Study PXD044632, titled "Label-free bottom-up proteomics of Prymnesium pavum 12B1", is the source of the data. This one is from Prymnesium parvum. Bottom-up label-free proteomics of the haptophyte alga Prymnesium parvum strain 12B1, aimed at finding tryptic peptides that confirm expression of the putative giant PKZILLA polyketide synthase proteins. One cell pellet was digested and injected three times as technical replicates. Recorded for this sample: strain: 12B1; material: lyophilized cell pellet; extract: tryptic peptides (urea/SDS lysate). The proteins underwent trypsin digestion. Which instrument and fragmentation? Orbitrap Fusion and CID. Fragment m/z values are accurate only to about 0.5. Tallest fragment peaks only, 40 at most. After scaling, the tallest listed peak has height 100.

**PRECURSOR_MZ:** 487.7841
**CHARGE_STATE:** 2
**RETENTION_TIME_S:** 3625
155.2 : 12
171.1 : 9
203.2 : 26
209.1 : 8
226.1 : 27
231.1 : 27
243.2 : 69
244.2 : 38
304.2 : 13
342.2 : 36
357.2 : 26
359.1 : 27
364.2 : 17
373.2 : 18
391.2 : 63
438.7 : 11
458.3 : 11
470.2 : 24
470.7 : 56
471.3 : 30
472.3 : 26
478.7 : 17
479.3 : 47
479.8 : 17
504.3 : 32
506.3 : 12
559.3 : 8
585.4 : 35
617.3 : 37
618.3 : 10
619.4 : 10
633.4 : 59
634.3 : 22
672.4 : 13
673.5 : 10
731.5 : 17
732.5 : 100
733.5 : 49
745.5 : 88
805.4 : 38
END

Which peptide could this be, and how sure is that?
NQVYLLPK [99%]

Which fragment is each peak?
226.1 → b2-NH3
243.2 → b2
244.2 → y2
342.2 → b3
357.2 → y3
478.7 → precursor-H2O++
633.4 → y5
634.3 → y5 isotope
731.5 → b6
732.5 → y6
733.5 → y6 isotope

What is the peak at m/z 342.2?
The signal at m/z 342.2 corresponds to b3, namely the first 3 residues (NQV), charge 1+.

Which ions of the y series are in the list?
y2, y3, y5 and y6.

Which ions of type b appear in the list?
b2, b3 and b6.